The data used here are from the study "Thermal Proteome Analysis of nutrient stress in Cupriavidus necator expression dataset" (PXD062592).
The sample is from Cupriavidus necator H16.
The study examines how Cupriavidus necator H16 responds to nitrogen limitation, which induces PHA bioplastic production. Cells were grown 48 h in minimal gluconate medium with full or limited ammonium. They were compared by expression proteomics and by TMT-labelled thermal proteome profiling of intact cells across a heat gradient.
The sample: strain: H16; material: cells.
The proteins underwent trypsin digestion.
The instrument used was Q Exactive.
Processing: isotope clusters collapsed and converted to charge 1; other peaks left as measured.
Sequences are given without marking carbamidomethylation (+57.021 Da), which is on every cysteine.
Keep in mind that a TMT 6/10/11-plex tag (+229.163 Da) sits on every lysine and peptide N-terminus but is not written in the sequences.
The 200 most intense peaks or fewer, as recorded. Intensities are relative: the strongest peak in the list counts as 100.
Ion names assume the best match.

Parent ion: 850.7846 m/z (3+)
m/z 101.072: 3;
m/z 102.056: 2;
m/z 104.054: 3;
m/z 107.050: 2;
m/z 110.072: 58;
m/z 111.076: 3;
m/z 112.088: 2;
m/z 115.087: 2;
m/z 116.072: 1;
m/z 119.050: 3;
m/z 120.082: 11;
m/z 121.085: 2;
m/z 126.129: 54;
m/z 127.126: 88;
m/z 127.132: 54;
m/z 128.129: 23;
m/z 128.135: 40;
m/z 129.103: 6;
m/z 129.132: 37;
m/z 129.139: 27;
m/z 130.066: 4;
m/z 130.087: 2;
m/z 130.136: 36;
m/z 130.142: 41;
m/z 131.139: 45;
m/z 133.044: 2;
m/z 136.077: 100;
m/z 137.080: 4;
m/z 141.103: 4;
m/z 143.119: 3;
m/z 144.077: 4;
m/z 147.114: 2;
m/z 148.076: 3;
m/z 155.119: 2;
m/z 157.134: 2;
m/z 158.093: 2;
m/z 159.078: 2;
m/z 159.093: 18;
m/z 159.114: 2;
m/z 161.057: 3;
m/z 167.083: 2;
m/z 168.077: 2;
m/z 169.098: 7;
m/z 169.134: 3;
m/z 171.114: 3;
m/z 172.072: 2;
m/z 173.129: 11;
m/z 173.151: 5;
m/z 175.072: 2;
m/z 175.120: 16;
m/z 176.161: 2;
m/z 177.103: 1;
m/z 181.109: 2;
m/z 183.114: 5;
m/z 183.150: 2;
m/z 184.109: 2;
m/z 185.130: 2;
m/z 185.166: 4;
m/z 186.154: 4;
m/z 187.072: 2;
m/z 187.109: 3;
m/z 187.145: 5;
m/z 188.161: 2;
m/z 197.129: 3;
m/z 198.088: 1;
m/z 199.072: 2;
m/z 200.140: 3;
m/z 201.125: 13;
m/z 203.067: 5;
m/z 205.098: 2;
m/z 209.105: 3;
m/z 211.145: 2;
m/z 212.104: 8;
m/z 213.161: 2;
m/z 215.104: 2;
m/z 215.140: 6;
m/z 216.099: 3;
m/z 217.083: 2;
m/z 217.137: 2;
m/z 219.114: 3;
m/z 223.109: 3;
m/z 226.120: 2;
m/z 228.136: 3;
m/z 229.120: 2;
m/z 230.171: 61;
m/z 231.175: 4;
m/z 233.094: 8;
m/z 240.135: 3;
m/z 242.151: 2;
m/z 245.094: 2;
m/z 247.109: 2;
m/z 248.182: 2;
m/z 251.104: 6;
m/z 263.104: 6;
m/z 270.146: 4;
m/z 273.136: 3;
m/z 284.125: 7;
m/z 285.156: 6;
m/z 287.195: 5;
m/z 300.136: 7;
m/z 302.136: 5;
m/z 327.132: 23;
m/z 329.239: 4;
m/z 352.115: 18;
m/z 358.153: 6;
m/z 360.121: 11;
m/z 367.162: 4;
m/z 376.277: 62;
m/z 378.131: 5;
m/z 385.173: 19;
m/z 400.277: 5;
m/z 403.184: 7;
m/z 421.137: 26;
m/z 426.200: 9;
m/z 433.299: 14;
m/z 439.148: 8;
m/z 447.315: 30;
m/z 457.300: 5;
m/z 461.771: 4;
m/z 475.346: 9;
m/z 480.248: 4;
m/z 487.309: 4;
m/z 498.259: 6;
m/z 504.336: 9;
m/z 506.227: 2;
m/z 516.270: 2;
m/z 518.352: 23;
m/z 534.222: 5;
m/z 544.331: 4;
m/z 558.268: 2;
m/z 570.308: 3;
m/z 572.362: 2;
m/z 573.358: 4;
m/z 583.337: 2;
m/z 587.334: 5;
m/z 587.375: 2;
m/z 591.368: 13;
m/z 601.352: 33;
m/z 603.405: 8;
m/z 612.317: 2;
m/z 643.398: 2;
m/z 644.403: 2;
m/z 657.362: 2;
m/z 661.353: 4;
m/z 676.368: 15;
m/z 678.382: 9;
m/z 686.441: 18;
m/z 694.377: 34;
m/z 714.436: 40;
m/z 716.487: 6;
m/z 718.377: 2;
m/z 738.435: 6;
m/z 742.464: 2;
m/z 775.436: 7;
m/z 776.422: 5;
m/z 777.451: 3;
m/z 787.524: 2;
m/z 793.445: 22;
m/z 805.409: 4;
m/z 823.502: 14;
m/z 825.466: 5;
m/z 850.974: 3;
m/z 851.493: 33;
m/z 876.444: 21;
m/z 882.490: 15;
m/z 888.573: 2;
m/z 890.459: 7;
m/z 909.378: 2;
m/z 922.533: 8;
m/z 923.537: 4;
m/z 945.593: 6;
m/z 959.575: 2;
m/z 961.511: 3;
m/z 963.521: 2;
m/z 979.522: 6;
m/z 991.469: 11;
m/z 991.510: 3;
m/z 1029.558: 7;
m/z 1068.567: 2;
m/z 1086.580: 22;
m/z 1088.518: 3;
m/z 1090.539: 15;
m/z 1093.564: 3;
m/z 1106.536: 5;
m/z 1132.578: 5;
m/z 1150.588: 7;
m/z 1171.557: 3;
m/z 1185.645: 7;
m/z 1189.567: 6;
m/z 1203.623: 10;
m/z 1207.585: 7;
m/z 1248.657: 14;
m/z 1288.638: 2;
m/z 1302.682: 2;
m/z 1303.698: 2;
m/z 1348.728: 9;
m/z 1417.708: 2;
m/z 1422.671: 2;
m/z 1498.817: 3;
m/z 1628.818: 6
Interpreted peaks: y1 (175.120), y5 (587.334), y6 (718.377), y7 (805.409), y8 (876.444), y9 (991.469), y10 (1090.539), y11 (1203.623), y12 (1302.682), y15 (1628.818), y21++ (1132.578), b1 (287.195), b2 (400.277), b3 (487.309), b4 (601.352), b5 (714.436), b7 (922.533), b7++ (461.771), b10 (1248.657), y1-NH3 (158.093), y5-NH3 (570.308), b4-H2O (583.337), a4 (573.358), a5 (686.441), internal PND (327.132), internal PNDV (426.200), Imm-M (104.054), Imm-H (110.072), Imm-R-NH3 (112.088), intact tag (230.171), tag reporter (126.129), tag reporter (127.126), tag reporter (127.132), tag reporter (128.129), tag reporter (128.135), tag reporter (129.132), tag reporter (129.139), tag reporter (130.136), tag reporter (130.142), tag reporter (131.139), Imm-H isotope (111.076), intact tag isotope (231.175), b7 isotope (923.537)
Candidate peptides: {"GISNLHAPNDVIVDASMPAMIR": "99%"}
PTMs: only the fixed ones | Molecular formula: C107[13C]4H185N30[15N]O33S2 | Calculated monoisotopic mass: 2549.3297 Da | Intensity explained: 46% | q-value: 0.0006 | Protein: Isocitrate dehydrogenase [NADP] (icd2, Q0JZW1) | Position in protein: 339-360 | Protein's organism: Cupriavidus necator